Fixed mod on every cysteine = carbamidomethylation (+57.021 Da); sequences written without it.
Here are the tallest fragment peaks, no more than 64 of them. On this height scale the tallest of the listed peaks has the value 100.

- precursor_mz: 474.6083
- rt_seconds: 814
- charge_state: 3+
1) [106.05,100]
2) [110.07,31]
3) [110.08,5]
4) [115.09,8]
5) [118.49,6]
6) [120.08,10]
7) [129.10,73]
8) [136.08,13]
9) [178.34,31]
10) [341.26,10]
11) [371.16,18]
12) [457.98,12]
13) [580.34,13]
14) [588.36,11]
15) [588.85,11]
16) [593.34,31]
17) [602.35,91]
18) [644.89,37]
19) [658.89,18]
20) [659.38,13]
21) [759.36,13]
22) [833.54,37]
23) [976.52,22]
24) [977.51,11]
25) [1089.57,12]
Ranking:
- KVLKQVHPDTGIS: 0.90
Modifications: none; Molecular formula: C63H108N18O19; Mass error: -0.5 ppm; Bond coverage: 4 of 12; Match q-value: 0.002; Termini: one end was not made by the enzyme; Order not fixed by the main ion series: K1-L3, K4-H7, P8-G11
Annotated peaks: y1 = 106.05 | b3 = 341.26 | b7 = 833.54 | b11++ = 602.35 | b12++ = 658.89 | b11-H2O++ = 593.34 | int. PDTG = 371.16 | imm H = 110.07

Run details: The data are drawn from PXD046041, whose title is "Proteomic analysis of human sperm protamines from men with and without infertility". Source species: Homo sapiens. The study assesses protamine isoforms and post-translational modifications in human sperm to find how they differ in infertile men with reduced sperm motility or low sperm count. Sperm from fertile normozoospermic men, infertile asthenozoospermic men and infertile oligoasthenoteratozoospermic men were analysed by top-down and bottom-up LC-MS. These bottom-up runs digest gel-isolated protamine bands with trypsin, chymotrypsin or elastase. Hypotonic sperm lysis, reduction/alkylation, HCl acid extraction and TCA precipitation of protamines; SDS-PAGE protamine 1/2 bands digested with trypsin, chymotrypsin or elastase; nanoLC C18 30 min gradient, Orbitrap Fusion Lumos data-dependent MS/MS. The sample: material: sperm; extract: acid-extracted protamines, gel bands of protamine 1 and 2. Protein digestion was performed with chymotrypsin. Run on Orbitrap Fusion Lumos.